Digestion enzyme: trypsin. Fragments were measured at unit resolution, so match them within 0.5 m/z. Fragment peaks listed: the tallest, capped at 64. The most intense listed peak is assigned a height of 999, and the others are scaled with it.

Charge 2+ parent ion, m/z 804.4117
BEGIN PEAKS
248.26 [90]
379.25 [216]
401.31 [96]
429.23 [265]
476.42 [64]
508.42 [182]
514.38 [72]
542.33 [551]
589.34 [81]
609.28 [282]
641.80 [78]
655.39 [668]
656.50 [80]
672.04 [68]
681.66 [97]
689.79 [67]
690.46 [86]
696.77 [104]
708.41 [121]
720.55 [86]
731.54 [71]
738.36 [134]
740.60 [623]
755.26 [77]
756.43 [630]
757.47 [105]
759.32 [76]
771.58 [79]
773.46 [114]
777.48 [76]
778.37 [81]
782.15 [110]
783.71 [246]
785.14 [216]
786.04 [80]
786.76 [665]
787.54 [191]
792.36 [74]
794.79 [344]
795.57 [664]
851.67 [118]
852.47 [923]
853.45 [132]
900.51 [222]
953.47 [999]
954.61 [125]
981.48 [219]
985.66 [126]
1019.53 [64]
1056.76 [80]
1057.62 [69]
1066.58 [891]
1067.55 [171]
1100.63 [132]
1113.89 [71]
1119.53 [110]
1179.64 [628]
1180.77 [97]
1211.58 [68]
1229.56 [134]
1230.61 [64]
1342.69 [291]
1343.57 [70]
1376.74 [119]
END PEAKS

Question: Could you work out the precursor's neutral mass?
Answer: In daltons, 1606.809, from (m/z − 1.00728) × 2.

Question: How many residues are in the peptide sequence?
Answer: 15 residues in total.

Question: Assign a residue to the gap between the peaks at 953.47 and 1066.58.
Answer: Measured gap 113.11 versus residue mass 113.08: a match to leucine or isoleucine (L/I).

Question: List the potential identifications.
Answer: {"GAHYIITGSVTEFGR": "almost certain"}

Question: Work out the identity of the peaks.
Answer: b3-H2O = 248.26; y3 = 379.25; a4 = 401.31; b4 = 429.23; y4 = 508.42; a5 = 514.38; b5 = 542.33; y5 = 609.28; b6 = 655.39; b6 M+1 = 656.50; y12++ = 672.04; y6-H2O = 690.46; y6 = 708.41; y13-H2O++ = 731.54; b7-H2O = 738.36; y13++ = 740.60; b7 = 756.43; b7 M+1 = 757.47; y7-H2O = 777.48; y7-NH3 = 778.37; y8 = 852.47; y8 M+1 = 853.45; b9 = 900.51; y9 = 953.47; y9 M+1 = 954.61; b10-H2O = 981.48; y10 = 1066.58; y10 M+1 = 1067.55; b11 = 1100.63; y11 = 1179.64; y11 M+1 = 1180.77; b12-H2O = 1211.58; b12 = 1229.56; b12 M+1 = 1230.61; y12 = 1342.69; y12 M+1 = 1343.57; b13 = 1376.74

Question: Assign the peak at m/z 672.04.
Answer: You are looking at y12++ at m/z 672.04, which corresponds to the last 12 residues (YIITGSVTEFGR), charge 2+.